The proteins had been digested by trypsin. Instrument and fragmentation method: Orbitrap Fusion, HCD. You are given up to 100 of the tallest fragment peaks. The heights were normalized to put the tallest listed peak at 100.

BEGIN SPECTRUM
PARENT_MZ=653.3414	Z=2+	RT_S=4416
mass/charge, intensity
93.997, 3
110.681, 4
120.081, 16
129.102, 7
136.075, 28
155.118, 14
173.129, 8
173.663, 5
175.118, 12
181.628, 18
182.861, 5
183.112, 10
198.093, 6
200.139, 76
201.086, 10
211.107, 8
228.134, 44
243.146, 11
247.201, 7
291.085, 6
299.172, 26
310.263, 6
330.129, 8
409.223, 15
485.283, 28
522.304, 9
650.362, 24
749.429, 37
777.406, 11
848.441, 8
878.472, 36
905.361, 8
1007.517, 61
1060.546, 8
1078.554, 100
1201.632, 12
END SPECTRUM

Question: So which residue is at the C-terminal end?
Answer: Residue: arginine (R).

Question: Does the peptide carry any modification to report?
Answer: No modifications to list.

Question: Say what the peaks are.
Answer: 175.118: y1, 409.223: y3, 522.304: y4, 650.362: y5, 749.429: y6, 878.472: y7, 1007.517: y8, 1078.554: y9, 228.134: b2, 299.172: b3, 1060.546: y9-H2O, 211.107: b2-NH3, 200.139: a2, 201.086: int. AE, 330.129: int. AEE, 136.075: imm. Y

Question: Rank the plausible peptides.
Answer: NLAEEVQIAYR
Conf.: 0.99
Also possible: none close

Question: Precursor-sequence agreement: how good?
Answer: Against the calculated m/z of 653.3435, the error is -3.2 ppm.

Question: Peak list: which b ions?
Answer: b2 and b3.

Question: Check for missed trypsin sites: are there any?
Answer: Missed sites: 0.